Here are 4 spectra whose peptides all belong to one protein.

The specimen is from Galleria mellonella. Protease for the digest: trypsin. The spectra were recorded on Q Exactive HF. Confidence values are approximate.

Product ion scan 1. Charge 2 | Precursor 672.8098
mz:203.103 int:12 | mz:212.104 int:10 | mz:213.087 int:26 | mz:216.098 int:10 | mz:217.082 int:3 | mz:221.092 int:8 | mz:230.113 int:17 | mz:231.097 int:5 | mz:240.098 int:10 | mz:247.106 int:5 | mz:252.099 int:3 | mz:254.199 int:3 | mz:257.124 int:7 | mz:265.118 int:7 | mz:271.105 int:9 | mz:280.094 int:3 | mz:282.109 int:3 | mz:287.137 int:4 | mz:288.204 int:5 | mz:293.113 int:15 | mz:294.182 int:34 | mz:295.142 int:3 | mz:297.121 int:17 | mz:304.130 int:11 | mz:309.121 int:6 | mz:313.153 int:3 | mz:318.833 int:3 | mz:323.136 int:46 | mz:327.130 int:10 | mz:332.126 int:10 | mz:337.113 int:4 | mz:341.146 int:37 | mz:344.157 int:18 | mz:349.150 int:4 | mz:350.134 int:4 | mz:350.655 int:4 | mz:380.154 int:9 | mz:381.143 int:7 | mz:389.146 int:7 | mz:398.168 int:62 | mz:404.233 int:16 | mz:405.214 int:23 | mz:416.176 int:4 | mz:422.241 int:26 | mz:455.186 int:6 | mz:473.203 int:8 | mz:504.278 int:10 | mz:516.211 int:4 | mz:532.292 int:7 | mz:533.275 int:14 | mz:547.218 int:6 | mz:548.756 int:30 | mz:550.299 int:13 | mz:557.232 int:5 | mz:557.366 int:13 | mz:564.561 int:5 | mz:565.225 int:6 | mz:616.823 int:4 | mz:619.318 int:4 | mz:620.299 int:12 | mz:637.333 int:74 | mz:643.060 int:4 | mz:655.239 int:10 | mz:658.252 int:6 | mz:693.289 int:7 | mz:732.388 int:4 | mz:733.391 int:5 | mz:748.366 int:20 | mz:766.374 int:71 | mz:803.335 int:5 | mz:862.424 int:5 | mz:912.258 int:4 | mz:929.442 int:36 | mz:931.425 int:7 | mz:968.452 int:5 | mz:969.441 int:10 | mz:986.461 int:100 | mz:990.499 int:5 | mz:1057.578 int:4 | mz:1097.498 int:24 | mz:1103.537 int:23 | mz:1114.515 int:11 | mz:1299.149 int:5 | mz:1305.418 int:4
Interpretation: ETQGYESQQFK (99%)
Peak labels: 294.182 y2; 422.241 y3; 550.299 y4; 637.333 y5; 766.374 y6; 929.442 y7; 986.461 y8; 1114.515 y9; 231.097 b2; 416.176 b4; 404.233 y3-H2O; 405.214 y3-NH3; 532.292 y4-H2O; 533.275 y4-NH3; 619.318 y5-H2O; 620.299 y5-NH3; 748.366 y6-H2O; 968.452 y8-H2O; 969.441 y8-NH3; 1097.498 y9-NH3; 548.756 y9-H2O(2+); 213.087 b2-H2O; 341.146 b3-H2O; 398.168 b4-H2O; 203.103 a2; 212.104 int TQ-H2O; 216.098 int SQ; 217.082 int ES; 221.092 int GY; 230.113 int TQ; 257.124 int QQ; 265.118 int YE-CO; 287.137 int TQG; 293.113 int YE; 332.126 int GYE-H2O; 344.157 int SQQ; 349.150 int QGY; 350.134 int GYE; 473.203 int ESQQ

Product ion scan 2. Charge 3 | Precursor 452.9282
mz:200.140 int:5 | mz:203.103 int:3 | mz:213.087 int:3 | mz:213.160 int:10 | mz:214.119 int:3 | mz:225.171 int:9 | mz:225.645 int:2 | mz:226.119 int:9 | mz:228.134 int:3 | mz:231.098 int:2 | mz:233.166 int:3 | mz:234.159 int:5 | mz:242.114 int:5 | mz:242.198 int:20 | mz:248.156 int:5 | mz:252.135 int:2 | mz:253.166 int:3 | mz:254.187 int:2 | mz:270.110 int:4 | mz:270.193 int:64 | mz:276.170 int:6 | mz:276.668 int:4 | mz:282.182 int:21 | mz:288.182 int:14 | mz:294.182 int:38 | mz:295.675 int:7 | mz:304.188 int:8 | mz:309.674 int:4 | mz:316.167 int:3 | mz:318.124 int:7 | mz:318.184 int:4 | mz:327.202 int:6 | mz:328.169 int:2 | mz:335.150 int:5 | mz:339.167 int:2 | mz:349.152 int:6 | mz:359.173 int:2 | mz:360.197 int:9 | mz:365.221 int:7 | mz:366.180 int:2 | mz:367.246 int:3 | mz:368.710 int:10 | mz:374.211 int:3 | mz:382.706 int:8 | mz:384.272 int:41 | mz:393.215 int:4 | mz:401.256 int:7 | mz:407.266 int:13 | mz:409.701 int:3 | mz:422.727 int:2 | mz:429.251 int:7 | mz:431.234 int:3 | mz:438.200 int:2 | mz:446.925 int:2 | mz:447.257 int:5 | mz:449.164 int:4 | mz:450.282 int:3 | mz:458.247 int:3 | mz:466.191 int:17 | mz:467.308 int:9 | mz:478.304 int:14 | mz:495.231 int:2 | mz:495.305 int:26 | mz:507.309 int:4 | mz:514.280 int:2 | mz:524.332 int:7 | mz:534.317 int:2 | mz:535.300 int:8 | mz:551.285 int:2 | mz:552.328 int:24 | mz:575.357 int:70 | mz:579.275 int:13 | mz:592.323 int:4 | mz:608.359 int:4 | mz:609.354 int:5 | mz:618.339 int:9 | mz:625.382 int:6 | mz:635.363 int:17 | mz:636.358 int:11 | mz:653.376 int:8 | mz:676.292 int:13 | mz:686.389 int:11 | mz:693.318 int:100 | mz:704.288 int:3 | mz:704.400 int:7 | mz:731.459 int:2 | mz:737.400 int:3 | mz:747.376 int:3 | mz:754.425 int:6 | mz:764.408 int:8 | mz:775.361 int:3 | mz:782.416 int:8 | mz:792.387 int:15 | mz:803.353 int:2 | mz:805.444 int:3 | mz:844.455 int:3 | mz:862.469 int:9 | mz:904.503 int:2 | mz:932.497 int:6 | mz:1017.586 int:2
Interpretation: RIPQGTEPAIFK (99%)
Peak labels: 294.182 y2; 407.266 y3; 478.304 y4; 575.357 y5; 288.182 y5(2+); 704.400 y6; 805.444 y7; 862.469 y8; 270.193 b2; 367.246 b3; 495.305 b4; 248.156 b4(2+); 552.328 b5; 276.668 b5(2+); 653.376 b6; 782.416 b7; 276.170 y2-H2O; 686.389 y6-H2O; 844.455 y8-H2O; 592.323 y11-NH3(2+); 253.166 b2-NH3; 534.317 b5-H2O; 535.300 b5-NH3; 635.363 b6-H2O; 318.184 b6-H2O(2+); 764.408 b7-H2O; 382.706 b7-H2O(2+); 431.234 b8-H2O(2+); 932.497 b9-H2O; 242.198 a2; 467.308 a4; 524.332 a5; 625.382 a6; 754.425 a7; 446.925 prec-H2O(3+); 203.103 int TE-CO; 213.087 int TE-H2O; 226.119 int PQ; 231.098 int TE; 282.182 int PAI; 429.251 int PAIF

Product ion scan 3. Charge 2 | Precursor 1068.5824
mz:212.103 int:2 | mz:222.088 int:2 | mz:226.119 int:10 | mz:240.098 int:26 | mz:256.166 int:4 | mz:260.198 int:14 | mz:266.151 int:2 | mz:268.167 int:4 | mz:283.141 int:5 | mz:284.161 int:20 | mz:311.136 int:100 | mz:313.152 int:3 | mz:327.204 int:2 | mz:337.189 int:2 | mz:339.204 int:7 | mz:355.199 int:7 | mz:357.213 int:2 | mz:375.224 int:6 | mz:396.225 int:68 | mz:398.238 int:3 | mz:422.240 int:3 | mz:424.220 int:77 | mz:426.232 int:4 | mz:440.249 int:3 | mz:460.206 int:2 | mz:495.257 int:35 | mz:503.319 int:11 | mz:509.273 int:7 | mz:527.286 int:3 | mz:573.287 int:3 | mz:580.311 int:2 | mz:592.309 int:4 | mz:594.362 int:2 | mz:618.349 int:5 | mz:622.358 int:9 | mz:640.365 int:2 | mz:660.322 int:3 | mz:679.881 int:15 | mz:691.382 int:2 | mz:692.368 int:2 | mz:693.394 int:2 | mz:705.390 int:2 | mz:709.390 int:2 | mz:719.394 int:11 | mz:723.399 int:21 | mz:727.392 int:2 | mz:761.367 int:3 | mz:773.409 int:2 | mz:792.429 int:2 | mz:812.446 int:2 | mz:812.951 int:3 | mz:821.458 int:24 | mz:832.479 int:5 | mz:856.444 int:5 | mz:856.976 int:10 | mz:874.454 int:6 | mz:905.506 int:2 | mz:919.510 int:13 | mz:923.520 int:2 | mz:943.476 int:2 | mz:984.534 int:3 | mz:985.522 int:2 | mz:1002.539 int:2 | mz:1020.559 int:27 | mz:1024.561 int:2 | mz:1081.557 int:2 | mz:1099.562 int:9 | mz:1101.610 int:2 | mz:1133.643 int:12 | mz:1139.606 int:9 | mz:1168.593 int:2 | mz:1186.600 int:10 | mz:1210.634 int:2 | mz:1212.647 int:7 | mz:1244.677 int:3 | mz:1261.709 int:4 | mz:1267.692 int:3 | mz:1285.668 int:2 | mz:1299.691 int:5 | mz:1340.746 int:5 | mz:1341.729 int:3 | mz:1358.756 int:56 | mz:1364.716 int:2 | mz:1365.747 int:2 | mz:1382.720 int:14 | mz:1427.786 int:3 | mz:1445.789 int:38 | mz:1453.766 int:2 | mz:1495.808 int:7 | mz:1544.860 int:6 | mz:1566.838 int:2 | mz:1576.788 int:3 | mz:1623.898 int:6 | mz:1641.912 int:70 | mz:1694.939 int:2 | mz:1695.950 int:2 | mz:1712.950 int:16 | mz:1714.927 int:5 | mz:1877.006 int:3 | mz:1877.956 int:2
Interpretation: (pyro)-QQAIAPVSPQITSLTDKDIK (99%)
Peak labels: 260.198 y2; 375.224 y3; 503.319 y4; 618.349 y5; 719.394 y6; 832.479 y7; 919.510 y8; 1020.559 y9; 1133.643 y10; 1261.709 y11; 1358.756 y12; 679.881 y12(2+); 1445.789 y13; 723.399 y13(2+); 1544.860 y14; 1641.912 y15; 821.458 y15(2+); 1712.950 y16; 856.976 y16(2+); 240.098 b2; 311.136 b3; 424.220 b4; 495.257 b5; 592.309 b6; 691.382 b7; 357.213 y3-H2O; 1244.677 y11-NH3; 1340.746 y12-H2O; 1341.729 y12-NH3; 1427.786 y13-H2O; 1623.898 y15-H2O; 812.446 y15-H2O(2+); 812.951 y15-NH3(2+); 1694.939 y16-H2O; 222.088 b2-H2O; 212.103 a2; 283.141 a3; 396.225 a4; 226.119 int PQ; 256.166 int AIA; 266.151 int PVS-H2O; 268.167 int APV; 284.161 int PVS; 313.152 int SPQ; 339.204 int PQI; 355.199 int APVS; 426.232 int SPQI; 440.249 int PQIT; 460.206 int TDKD; 509.273 int PVSPQ; 527.286 int PQITS; 622.358 int PVSPQI; 640.365 int PQITSL; 1695.950 y16-H2O 13C

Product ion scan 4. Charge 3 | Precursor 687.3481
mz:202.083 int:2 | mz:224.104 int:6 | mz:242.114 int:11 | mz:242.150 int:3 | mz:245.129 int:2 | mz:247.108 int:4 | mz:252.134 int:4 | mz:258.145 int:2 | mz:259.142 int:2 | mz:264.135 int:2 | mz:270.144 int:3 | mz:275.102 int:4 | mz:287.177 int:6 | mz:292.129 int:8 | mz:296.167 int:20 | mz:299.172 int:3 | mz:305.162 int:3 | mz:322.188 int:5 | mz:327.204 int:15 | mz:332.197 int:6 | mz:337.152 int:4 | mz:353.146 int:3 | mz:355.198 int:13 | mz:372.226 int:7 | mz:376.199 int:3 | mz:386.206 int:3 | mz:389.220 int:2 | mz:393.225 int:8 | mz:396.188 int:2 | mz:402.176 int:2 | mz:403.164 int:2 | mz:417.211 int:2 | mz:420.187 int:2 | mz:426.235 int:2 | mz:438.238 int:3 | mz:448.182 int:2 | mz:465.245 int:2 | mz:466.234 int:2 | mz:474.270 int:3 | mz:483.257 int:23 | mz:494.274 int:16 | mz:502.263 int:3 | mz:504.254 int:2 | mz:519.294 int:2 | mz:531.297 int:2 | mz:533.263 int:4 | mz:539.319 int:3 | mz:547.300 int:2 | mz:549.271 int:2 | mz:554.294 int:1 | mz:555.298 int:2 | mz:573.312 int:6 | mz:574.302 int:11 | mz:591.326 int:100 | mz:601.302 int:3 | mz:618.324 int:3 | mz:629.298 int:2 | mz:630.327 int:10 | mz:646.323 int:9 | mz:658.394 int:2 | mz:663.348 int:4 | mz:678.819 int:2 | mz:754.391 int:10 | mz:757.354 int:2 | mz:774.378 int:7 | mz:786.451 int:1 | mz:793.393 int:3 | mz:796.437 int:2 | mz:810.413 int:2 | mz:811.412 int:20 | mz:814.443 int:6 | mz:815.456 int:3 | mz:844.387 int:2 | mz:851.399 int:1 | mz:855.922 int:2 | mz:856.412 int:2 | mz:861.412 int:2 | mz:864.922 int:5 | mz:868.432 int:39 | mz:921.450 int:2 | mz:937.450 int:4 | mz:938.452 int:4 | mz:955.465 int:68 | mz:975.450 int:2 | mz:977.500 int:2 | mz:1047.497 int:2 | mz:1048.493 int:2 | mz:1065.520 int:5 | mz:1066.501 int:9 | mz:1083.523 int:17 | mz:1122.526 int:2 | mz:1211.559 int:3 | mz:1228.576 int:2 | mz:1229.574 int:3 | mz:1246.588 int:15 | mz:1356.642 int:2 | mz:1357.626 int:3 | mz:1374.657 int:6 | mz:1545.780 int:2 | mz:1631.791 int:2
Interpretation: ALFPSGLQYQSGGYPTAFR (99%)
Peak labels: 322.188 y2; 393.225 y3; 494.274 y4; 591.326 y5; 296.167 y5(2+); 754.391 y6; 811.412 y7; 868.432 y8; 955.465 y9; 1083.523 y10; 1246.588 y11; 1374.657 y12; 1631.791 y15; 864.922 y16(2+); 938.452 y17(2+); 332.197 b3; 814.443 b8; 305.162 y2-NH3; 376.199 y3-NH3; 574.302 y5-NH3; 793.393 y7-H2O; 851.399 y8-NH3; 937.450 y9-H2O; 1065.520 y10-H2O; 1066.501 y10-NH3; 533.263 y10-H2O(2+); 1228.576 y11-H2O; 1356.642 y12-H2O; 1357.626 y12-NH3; 678.819 y12-H2O(2+); 855.922 y16-H2O(2+); 856.412 y16-NH3(2+); 555.298 b6-H2O; 796.437 b8-H2O; 786.451 a8; 202.083 int SGG; 224.104 int PSG-H2O; 242.114 int PSG; 242.150 int LQ; 245.129 int FP; 252.134 int PTA-H2O; 258.145 int SGL; 264.135 int QY-CO; 270.144 int PTA; 292.129 int QY; 299.172 int GLQ; 355.198 int PSGL; 386.206 int SGLQ; 417.211 int PTAF; 420.187 int QYQ; 483.257 int PSGLQ; 646.323 int PSGLQY; 1229.574 y11-H2O 13C

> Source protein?
Gelsolin-like (LOC116413049, A0ABM3M9H5).

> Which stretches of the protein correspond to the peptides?
QQAIAPVSPQITSLTDKDIK (24-43), ETQGYESQQFK (141-151), ALFPSGLQYQSGGYPTAFR (152-170), RIPQGTEPAIFK (376-387).

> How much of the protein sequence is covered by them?
covered=62; length=404 residues; coverage=15%